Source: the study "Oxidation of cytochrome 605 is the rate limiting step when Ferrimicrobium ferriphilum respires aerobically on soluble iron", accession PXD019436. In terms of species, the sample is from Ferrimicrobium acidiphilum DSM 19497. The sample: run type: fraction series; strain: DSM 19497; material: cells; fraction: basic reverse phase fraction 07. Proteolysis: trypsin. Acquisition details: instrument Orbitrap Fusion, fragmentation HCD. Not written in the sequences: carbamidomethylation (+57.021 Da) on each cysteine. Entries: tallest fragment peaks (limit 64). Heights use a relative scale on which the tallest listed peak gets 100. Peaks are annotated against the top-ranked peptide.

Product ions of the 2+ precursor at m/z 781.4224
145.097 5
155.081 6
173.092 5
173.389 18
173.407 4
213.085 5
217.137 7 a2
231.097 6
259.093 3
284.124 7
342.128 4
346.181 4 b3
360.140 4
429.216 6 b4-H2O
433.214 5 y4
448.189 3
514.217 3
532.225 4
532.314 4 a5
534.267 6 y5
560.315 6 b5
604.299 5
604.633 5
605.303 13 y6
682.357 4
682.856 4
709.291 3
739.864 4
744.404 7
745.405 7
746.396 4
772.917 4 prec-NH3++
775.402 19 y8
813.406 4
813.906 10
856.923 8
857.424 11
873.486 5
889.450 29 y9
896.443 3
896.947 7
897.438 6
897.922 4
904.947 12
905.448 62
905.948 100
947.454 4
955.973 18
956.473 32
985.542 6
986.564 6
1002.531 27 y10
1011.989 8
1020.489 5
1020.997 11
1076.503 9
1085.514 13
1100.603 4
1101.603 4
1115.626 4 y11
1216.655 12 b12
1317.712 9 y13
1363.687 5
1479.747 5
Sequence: IMTTLLNGLATSNGR
ID confidence: firm
Modifications: none
Elemental formula: C65H116N20O22S
Theoretical neutral mass: 1560.8294 Da
Error: +0.6 ppm
Bonds covered: 10 of 14
From protein: Beta-ketoadipyl-CoA thiolase (pcaF2, A0A0D8FSY7)
Observed mass: 1560.830 Da
Stretches of unproven order: I1-M2, G8-L9, N13-R15